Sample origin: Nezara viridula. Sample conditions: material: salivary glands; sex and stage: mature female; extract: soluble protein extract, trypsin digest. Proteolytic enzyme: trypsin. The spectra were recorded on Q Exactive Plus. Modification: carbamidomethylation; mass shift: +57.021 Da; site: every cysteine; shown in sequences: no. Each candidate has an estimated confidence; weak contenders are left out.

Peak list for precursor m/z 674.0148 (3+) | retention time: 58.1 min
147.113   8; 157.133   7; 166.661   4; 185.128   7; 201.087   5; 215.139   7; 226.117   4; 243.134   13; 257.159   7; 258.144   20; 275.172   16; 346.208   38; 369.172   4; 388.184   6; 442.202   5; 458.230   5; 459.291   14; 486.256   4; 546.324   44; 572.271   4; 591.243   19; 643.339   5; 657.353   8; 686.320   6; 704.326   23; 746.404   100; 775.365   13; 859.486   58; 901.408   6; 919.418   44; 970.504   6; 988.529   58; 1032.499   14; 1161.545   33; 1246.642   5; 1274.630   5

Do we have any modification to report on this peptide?
The answer is no.

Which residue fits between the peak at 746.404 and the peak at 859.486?
The match is leucine or isoleucine (L/I): gap 113.082, residue mass 113.084.

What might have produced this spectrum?
DKESMIASGIELAESLAQK - 0.99

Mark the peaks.
147.113 = y1; 275.172 = y2; 346.208 = y3; 459.291 = y4; 546.324 = y5; 746.404 = y7; 859.486 = y8; 988.529 = y9; 591.243 = b5; 704.326 = b6; 775.365 = b7; 388.184 = b7^2; 919.418 = b9; 1032.499 = b10; 1161.545 = b11; 1274.630 = b12; 257.159 = y2-H2O; 258.144 = y2-NH3; 657.353 = y6-H2O; 486.256 = y9-NH3^2; 226.117 = b2-H2O; 686.320 = b6-H2O; 901.408 = b9-H2O; 572.271 = b11-H2O^2; 157.133 = int(IA-CO); 185.128 = int(IA); 201.087 = int(AE); 215.139 = int(IE-CO); 243.134 = int(IE)

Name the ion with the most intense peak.
The ion at m/z 746.404 is y7, corresponding to the last 7 residues (AESLAQK), charge 1+.

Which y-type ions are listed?
y1, y2, y3, y4, y5, y7, y8 and y9.

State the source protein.
Uncharacterized protein (NEZAVI_LOCUS7512, A0A9P0H982), residues 230 to 248.